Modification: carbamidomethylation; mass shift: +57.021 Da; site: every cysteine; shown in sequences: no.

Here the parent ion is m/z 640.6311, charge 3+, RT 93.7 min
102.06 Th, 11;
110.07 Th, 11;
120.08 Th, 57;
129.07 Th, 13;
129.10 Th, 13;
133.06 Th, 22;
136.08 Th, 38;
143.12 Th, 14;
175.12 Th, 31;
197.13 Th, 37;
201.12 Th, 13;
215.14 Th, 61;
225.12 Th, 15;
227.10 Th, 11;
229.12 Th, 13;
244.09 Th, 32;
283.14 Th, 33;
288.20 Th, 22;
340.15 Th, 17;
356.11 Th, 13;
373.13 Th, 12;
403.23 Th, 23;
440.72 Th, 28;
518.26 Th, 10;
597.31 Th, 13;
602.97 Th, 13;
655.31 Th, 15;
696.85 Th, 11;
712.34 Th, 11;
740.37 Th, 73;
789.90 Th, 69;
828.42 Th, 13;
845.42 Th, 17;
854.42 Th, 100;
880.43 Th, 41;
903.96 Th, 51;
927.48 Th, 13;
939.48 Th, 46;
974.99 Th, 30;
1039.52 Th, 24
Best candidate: (fo)-FYDPEAGSVTLDGHDLR
Conf.: 25%
Close rivals: FYDPEAGS(fo)VTLDGHDLR [10%]; FYDPEAGSVT(fo)LDGHDLR [5%]; other [60%]
Localization is not certain.
Interpreted peaks (first sequence):
ion	m/z
immonium E	102.06
immonium H	110.07
immonium F	120.08
immonium Y	136.08
y_1	175.12
y_2	288.20
y_3	403.23
y_5	597.31
y_6	712.34

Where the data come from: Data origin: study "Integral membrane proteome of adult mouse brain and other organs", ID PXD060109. Biological source: Mus musculus. Recorded for this sample: genotype: wild type; material: heart; extract: integral membrane fraction (carbonate-extracted); time: adult. The peptides result from digestion with trypsin.